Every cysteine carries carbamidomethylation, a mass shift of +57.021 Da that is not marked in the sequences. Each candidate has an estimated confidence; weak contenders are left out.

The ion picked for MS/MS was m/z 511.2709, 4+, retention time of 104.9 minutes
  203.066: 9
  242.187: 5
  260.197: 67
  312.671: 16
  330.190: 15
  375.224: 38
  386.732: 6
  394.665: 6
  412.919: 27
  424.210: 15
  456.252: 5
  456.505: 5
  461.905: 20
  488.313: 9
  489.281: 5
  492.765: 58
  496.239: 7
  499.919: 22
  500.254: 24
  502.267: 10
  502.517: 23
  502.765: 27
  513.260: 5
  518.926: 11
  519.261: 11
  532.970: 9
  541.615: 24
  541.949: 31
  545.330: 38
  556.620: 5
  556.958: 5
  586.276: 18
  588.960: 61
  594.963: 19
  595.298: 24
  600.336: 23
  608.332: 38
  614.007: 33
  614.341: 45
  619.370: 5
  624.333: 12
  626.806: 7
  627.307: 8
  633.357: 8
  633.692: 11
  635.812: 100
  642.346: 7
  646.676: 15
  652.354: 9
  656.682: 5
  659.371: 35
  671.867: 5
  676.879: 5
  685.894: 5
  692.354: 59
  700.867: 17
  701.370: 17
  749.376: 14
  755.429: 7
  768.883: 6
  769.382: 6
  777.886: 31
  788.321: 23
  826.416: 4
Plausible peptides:
1. SN(+0.98)GHIYDNRIVLNGIDLK - very likely
Mods: deamidation on N2
Molecular formula: C89H144N26O29
Error: -2.3 ppm
Share of listed intensity explained: 62%
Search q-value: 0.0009
From protein: UDP-N-acetylglucosamine--peptide N-acetylglucosaminyltransferase 110 kDa subunit (Ogt, Q8CGY8)
Position in protein: 725-742
Taxon: Mus musculus
Order not shown by the fragments: G3-D7, N8-I10, L17-K18
Labelled peaks: 260.20 [y2 +LK] | 375.22 [y3 +D] | 488.31 [y4 +I] | 545.33 [y5 +G] | 659.37 [y6 +N] | 330.19 [y6(2+)] | 386.73 [y7(2+) +L] | 614.01 [y16(3+)] | 652.35 [y17(3+) +N(+0.98)] | 203.07 [b2 +SN(+0.98)] | 788.32 [b7] | 394.67 [b7(2+)] | 586.28 [b10(2+) +NRI] | 635.81 [b11(2+) +V] | 424.21 [b11(3+)] | 692.35 [b12(2+) +L] | 461.91 [b12(3+)] | 749.38 [b13(2+) +N] | 499.92 [b13(3+)] | 777.89 [b14(2+) +G] | 518.93 [b14(3+)] | 556.62 [b15(3+) +I] | 594.96 [b16(3+) +D] | 242.19 [y2-H2O] | 642.35 [y6-NH3] | 755.43 [y7-NH3] | 619.37 [y11-NH3(2+)] | 676.88 [y12-NH3(2+)] | 626.81 [b11-H2O(2+)] | 768.88 [b14-H2O(2+)] | 500.25 [b13(3+) isotope] | 519.26 [b14(3+) isotope] | 556.96 [b15(3+) isotope] | 595.30 [b16(3+) isotope] | 614.34 [y16(3+) isotope] | 627.31 [b11-H2O(2+) isotope] | 769.38 [b14-H2O(2+) isotope]

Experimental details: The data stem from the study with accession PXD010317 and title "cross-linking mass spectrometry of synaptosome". Derived from Mus musculus. The sample: run type: fraction series; strain: C57BL/6; material: hippocampus; extract: synaptosome fraction; treatment: DSSO cross-linking; fraction: SCX fraction 18. The enzyme used for digestion was trypsin. The fragmentation method was CID, and the measurements were made on LTQ Orbitrap Elite.